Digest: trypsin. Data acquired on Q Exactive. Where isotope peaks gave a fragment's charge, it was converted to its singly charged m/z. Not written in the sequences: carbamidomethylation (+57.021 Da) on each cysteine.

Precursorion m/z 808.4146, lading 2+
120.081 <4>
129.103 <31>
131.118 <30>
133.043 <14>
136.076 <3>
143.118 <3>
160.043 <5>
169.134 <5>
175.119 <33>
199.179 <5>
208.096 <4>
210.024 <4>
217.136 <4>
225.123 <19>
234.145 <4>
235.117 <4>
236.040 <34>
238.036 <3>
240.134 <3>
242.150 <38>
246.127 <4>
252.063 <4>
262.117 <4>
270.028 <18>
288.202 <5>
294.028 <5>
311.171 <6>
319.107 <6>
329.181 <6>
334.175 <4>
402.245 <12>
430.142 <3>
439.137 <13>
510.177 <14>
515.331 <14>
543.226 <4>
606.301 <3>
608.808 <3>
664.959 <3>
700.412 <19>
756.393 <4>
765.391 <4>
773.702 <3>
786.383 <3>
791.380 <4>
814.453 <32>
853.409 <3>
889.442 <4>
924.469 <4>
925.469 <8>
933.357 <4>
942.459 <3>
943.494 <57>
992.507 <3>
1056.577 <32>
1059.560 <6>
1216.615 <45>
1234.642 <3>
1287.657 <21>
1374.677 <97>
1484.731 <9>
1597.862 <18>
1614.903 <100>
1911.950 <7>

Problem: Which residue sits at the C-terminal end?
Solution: R, arginine.

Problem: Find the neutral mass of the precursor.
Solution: It is 1614.815 Da, since (m/z − 1.00728) × 2 gives that value.

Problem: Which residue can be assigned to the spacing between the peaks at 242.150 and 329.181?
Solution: Gap: 87.031 | Match: serine (S) | Residue mass: 87.032

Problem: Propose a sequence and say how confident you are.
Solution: LQSACLENGQLNLR (very strong, 99%)

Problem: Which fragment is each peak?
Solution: 133.04 is immonium C(cam), 175.12 is y1, 225.12 is b2-NH3, 242.15 is b2, 288.20 is y2, 311.17 is b3-H2O, 319.11 is internal SAC, 329.18 is b3, 402.25 is y3, 515.33 is y4, 543.23 is b5-NH3, 608.81 is y10²⁺, 700.41 is y6, 814.45 is y7, 943.49 is y8, 1056.58 is y9, 1216.62 is y10, 1287.66 is y11, 1374.68 is y12, 1484.73 is y13-H2O

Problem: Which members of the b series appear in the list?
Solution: b2 and b3.

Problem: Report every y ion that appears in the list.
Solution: y1, y2, y3, y4, y6, y7, y8, y9, y10, y11 and y12.

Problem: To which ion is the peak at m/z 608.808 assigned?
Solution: The peak at m/z 608.808 belongs to y10²⁺, i.e. the last 10 residues (CLENGQLNLR), charge 2+.